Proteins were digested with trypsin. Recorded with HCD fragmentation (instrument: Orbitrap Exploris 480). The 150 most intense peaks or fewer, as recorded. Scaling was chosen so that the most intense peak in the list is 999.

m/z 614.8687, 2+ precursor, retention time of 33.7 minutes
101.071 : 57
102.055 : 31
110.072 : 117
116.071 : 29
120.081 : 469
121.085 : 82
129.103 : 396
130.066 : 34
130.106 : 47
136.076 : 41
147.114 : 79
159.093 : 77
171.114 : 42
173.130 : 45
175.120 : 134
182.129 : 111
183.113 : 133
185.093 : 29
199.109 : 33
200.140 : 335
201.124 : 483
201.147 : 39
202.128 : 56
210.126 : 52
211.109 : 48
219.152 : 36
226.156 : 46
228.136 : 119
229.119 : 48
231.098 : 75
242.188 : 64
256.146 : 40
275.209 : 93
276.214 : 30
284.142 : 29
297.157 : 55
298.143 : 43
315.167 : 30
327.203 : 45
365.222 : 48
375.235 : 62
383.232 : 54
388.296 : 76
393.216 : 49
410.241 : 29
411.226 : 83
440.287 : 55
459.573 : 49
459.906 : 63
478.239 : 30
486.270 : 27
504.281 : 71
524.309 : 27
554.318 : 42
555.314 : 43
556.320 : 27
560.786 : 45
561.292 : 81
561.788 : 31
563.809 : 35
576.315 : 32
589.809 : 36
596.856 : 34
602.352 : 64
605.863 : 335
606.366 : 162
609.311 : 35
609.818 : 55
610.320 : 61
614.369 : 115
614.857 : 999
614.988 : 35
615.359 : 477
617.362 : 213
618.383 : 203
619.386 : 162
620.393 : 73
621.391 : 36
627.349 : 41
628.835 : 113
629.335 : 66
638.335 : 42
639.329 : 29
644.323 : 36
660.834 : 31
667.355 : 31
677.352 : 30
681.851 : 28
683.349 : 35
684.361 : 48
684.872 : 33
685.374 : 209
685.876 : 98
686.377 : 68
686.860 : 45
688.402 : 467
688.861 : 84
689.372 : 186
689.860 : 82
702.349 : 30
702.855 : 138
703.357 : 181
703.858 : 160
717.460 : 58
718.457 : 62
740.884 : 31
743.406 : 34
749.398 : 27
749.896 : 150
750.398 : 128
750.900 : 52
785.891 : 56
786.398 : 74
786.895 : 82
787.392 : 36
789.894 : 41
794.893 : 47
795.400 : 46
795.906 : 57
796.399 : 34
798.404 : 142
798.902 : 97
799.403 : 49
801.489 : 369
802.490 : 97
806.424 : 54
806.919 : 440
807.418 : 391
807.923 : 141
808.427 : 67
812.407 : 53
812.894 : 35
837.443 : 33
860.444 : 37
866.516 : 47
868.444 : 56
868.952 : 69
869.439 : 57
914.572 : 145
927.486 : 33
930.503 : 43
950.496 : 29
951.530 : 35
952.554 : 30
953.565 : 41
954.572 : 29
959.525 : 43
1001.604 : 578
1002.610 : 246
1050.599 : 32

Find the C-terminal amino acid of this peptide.
Arginine (R)

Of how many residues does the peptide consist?
It contains 11 residues.

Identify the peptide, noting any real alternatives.
  QVSLLALESIR | 99%

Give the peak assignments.
a1 = 101.07; imm. E = 102.06; y1 = 175.12; a2 = 200.14; b2-H2O = 210.13; b2-NH3 = 211.11; b2 = 228.14; b3-H2O = 297.16; b3-NH3 = 298.14; b3 = 315.17; y3 = 375.24; b4-H2O = 410.24; b4-NH3 = 411.23; y4-H2O = 486.27; y4 = 504.28; b5-NH3 = 524.31; parent-H2O++ = 605.86; parent-H2O++ M+1 = 606.37; y5 = 617.36; y6 = 688.40; y7 = 801.49; y7 M+1 = 802.49; y8 = 914.57; y9 = 1001.60; y9 M+1 = 1002.61
Further peaks fit a co-eluting peptide: TPKLDELEHGPWPSFVTEIKK (4+, m/z 613.58): y1 = 147.11; b2 = 199.11; y2 = 275.21; b3 = 327.20; y3 = 388.30; b4 = 440.29; b5 = 555.31; y5 = 618.38; b6 = 684.36